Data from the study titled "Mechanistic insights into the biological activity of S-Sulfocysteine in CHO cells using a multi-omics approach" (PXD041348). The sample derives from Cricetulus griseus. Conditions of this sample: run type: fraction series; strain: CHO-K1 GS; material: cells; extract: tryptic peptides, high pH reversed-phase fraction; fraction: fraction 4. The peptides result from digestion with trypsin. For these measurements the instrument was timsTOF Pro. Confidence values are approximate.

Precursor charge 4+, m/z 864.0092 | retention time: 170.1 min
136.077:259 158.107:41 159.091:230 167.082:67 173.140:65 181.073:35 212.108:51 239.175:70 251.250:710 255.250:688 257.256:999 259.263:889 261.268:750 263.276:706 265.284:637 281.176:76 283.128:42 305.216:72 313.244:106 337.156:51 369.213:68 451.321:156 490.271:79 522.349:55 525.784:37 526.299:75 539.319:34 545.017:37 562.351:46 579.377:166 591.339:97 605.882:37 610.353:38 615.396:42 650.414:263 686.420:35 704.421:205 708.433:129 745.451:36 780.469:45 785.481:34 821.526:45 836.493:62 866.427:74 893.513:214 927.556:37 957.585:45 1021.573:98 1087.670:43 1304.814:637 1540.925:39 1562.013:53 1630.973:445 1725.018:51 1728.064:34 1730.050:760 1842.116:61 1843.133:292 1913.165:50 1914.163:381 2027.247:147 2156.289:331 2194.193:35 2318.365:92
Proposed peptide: [+304.2071]-GQTLPAK[+304.2071]PSAAVLALEYLQGWAQK[+304.2071]
Conf.: 0.99
Alternatives: n/a
Modifications: a TMTpro tag on the N-terminus, a TMTpro tag on K7 and a TMTpro tag on K24
Elemental formula: C141[13C]21H261N33[15N]6O42
Monoisotopic mass: 3452.0013 Da
Precursor error: +1.9 ppm
Bond coverage: 16 of 23
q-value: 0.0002
Measured neutral mass: 3452.008 Da
Order taken from the database: G1-T3, P5-K7, P8-A10, Y17-L18
Labelled peaks: 136.077: imm. Y, 159.091: imm. W, 305.216: tag ion, 451.321: y1, 539.319: internal-PSAAVL, 562.351: y2-NH3, 579.377: y2, 591.339: b3, 650.414: y3, 686.420: b4-H2O, 704.421: b4, 780.469: b10++, 785.481: internal-PAK[+304.2071]PS, 836.493: y4, 893.513: y5, 957.585: b14++, 1021.573: y6, 1304.814: b7, 1630.973: b11, 1730.050: b12, 1843.133: b13, 1914.163: b14, 2027.247: b15, 2156.289: b16